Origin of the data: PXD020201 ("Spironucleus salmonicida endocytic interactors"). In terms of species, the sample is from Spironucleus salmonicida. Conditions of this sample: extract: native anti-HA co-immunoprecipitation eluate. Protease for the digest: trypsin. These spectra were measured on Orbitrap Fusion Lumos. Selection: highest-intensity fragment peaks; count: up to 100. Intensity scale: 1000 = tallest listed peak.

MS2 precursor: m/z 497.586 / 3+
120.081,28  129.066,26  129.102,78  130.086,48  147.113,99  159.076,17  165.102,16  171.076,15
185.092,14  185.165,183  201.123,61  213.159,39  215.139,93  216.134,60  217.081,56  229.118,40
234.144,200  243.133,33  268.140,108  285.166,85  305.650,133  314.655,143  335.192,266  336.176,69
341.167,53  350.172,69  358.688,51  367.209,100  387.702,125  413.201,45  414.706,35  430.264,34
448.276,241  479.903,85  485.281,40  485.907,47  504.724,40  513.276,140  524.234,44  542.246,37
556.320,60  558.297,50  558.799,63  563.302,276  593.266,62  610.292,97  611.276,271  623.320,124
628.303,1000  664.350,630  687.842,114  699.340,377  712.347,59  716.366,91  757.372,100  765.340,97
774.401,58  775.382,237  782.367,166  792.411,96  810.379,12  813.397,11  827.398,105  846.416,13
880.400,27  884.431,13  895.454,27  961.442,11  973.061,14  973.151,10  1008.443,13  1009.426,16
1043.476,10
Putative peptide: QRVEDAQTDLTSK
How sure: 99%
Molecular formula: C60H103N19O25; Monoisotopic mass: 1489.7372 Da; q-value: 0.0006
Peak labels:
129.102	y1-H2O
130.086	y1-NH3
147.113	y1
201.123	int VE-CO
215.139	int LT
216.134	y2-H2O
217.081	int TD
229.118	int VE
234.144	y2
268.140	b2-NH3
285.166	b2
305.650	b5-H2O²⁺
314.655	b5²⁺
335.192	y3
341.167	b6-H2O²⁺
350.172	b6²⁺
367.209	b3-NH3
387.702	y7-H2O²⁺
430.264	y4-H2O
448.276	y4
485.281	a4
513.276	b4
563.302	y5
610.292	b5-H2O
611.276	b5-NH3
628.303	b5
664.350	y6
699.340	b6
774.401	y7-H2O
775.382	y7-NH3
792.411	y7
810.379	b7-NH3
827.398	b7
846.416	y8-NH3
961.442	y9-NH3
1043.476	b9